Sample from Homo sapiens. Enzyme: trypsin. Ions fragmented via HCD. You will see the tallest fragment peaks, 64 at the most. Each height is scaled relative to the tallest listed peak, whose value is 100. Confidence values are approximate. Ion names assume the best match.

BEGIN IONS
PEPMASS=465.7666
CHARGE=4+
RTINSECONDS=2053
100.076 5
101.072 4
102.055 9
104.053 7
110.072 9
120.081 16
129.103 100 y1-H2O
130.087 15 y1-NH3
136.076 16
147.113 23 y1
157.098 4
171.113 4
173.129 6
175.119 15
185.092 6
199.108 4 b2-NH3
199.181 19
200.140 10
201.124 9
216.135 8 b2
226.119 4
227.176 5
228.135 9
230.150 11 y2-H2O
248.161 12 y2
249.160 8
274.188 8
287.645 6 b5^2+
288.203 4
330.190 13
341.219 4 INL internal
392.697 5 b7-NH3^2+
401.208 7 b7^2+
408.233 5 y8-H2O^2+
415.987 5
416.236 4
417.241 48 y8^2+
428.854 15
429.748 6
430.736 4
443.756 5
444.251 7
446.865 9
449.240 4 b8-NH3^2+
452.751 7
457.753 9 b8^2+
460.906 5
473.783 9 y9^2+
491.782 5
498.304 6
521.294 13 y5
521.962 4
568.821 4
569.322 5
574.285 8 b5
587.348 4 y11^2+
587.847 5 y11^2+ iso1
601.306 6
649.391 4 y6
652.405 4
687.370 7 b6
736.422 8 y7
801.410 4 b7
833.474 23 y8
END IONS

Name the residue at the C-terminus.
K (lysine).

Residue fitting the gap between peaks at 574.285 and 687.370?
The gap equals 113.085 and corresponds to leucine or isoleucine (L/I), which has a residue mass of 113.084.

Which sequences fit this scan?
1) SKKDDINLLPSKSSVTK, 99%

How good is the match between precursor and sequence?
The error is +0.5 ppm, given a calculated m/z of 465.7664.

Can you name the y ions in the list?
y1, y2, y5, y6, y7, y8, y9 and y11.